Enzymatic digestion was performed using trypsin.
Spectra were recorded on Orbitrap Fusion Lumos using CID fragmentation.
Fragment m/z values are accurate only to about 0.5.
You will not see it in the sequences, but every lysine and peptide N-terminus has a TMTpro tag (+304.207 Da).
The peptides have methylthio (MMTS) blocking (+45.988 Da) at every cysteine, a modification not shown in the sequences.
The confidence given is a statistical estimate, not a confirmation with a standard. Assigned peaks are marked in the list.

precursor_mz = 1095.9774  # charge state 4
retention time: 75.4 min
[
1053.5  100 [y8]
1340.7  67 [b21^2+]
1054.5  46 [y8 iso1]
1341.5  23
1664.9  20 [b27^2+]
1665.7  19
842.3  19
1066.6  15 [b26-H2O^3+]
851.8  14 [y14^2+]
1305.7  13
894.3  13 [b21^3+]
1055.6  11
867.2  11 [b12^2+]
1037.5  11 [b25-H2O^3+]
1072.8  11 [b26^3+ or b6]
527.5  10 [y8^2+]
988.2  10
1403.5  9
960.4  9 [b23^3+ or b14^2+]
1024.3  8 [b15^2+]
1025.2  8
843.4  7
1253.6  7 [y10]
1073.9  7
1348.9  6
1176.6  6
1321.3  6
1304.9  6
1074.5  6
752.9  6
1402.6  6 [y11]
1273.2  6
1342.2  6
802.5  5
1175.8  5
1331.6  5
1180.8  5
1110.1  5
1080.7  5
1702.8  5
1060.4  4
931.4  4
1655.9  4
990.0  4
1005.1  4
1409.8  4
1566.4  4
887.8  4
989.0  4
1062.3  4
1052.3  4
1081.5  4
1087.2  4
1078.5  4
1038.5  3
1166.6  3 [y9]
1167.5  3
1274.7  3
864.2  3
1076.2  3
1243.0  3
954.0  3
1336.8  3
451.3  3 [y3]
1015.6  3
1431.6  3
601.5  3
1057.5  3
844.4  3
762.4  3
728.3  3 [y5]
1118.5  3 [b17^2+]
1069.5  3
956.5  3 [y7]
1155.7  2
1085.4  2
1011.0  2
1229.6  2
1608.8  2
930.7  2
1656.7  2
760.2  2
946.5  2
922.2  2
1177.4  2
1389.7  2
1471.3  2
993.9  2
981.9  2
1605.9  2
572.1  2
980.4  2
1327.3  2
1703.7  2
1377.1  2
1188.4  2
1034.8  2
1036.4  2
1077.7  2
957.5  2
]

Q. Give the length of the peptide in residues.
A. 35 residues in total.

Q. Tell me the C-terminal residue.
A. That is arginine (R).

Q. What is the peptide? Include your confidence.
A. HTEDREEGMDVEEGEMGDEEAPTTCSIPIDYNLYR (99%)

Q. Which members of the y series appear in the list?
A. y3, y5, y7, y8, y9, y10, y11 and y14.